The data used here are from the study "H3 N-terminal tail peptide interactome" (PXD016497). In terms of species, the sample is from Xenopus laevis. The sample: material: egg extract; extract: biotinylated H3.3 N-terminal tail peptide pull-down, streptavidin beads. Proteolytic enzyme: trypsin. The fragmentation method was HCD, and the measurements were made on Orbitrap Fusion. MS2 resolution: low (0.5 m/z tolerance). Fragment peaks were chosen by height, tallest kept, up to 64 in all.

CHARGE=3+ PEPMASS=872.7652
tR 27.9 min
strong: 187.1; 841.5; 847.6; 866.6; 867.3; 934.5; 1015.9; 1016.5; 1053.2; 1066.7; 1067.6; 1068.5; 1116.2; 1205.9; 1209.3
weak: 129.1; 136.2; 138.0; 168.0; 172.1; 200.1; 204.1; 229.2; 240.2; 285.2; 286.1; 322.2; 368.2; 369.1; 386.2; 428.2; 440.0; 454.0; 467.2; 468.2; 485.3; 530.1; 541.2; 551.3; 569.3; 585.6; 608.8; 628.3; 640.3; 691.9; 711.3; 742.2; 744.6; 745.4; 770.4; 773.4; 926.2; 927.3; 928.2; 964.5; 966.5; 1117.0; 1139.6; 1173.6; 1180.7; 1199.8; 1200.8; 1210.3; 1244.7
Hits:
* QAGEVTYADAHKERPNEGVIEFR (fairly confident)
Mods: none
Backbone bonds with an ion: 10 of 22
Protein's organism: Xenopus laevis
Order taken from the database: A8-D9, A10-E13, R14-E21, F22-R23
Assigned peaks:
| m/z | ion |
|---|---|
| 322.2 | y2 |
| 608.8 | y10++ |
| 841.5 | y14++ |
| 934.5 | y16++ |
| 1015.9 | y17++ |
| 1066.7 | y18++ |
| 1116.2 | y19++ |
| 744.6 | y19+++ |
| 1180.7 | y20++ |
| 1209.3 | y21++ |
| 1244.7 | y22++ |
| 200.1 | b2 |
| 386.2 | b4 |
| 485.3 | b5 |
| 240.2 | b3-NH3 |
| 368.2 | b4-H2O |
| 369.1 | b4-NH3 |
| 467.2 | b5-H2O |
| 569.3 | b6-NH3 |
| 691.9 | b13-H2O++ |
| 172.1 | a2 |
| 229.2 | a3 |
| 866.6 | precursor-H2O+++ |
| 136.2 | imm. Y |